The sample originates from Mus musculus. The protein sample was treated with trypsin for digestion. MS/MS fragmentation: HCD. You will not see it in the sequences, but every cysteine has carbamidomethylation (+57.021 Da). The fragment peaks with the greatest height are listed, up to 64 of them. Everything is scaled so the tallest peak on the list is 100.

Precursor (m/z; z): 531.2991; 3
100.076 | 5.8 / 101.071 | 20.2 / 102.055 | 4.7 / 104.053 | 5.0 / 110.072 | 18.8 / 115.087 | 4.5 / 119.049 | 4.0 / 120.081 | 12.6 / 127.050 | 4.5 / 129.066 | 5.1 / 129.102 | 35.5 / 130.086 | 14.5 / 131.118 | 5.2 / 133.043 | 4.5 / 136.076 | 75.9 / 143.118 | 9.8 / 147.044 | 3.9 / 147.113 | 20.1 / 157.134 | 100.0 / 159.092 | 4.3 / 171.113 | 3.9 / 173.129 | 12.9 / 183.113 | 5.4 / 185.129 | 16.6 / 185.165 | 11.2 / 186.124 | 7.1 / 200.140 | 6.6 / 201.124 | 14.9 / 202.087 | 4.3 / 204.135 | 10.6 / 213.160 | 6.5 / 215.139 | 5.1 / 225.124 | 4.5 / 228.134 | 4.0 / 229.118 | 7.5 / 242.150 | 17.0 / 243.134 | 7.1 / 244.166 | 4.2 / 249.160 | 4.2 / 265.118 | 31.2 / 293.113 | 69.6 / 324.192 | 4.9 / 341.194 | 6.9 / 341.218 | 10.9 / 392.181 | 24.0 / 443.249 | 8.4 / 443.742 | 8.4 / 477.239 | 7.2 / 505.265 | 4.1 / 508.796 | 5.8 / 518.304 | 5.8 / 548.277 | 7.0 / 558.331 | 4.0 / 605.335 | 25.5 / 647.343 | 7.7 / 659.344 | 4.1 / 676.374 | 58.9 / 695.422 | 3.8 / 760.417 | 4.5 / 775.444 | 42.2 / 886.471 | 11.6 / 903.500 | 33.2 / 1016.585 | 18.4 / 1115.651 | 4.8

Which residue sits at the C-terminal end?
K (lysine).

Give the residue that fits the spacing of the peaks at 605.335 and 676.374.
Delta = 71.039; match: alanine (A) (residue mass 71.037).

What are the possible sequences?
1) AIYEVLQVASSRAGK (99%)

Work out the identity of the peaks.
y1 (147.113) | y2 (204.135) | y5 (518.304) | y6 (605.335) | y7 (676.374) | y8 (775.444) | y9 (903.500) | y10 (1016.585) | y10^2 (508.796) | y11 (1115.651) | y11^2 (558.331) | b2 (185.129) | b4 (477.239) | y1-H2O (129.102) | y1-NH3 (130.086) | y2-H2O (186.124) | y7-NH3 (659.344) | y9-NH3 (886.471) | y9-H2O^2 (443.249) | y9-NH3^2 (443.742) | a2 (157.134) | int(AG) (129.066) | int(VA-CO) (143.118) | int(VA) (171.113) | int(VL-CO) (185.165) | int(QV-CO) (200.140) | int(EV-CO) (201.124) | int(VL) (213.160) | int(QV) (228.134) | int(EV) (229.118) | int(LQ) (242.150) | int(YE-CO) (265.118) | int(YE) (293.113) | int(VLQ) (341.218) | int(YEV) (392.181) | int(IYEV) (505.265) | Imm-Q (101.071) | Imm-E (102.055) | Imm-Y (136.076)